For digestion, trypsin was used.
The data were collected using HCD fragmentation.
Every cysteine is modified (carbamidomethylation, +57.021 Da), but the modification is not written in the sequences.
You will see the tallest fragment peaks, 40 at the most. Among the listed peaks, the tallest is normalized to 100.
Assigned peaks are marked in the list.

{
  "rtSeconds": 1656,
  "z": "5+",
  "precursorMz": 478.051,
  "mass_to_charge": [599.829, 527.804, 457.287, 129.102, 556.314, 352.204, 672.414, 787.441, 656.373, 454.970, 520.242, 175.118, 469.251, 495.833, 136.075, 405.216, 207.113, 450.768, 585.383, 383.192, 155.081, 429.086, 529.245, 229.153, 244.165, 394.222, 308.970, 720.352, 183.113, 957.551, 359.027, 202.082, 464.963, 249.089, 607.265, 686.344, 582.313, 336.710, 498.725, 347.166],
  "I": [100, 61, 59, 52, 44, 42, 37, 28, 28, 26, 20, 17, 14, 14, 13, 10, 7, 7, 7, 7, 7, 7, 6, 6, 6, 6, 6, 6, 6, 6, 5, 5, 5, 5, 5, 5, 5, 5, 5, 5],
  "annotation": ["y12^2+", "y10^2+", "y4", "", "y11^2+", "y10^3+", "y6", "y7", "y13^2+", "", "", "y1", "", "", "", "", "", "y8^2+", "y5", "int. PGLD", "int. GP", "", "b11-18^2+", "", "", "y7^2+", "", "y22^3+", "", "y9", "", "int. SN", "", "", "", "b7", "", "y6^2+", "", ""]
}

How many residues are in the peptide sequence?
It contains 24 residues.

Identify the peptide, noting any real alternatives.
{"VKEGNGTSNSTLSGPGLDSKPGKR": "98%"}

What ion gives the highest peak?
That peak, m/z 599.829, is y12^2+: the last 12 residues (SGPGLDSKPGKR), charge 2+.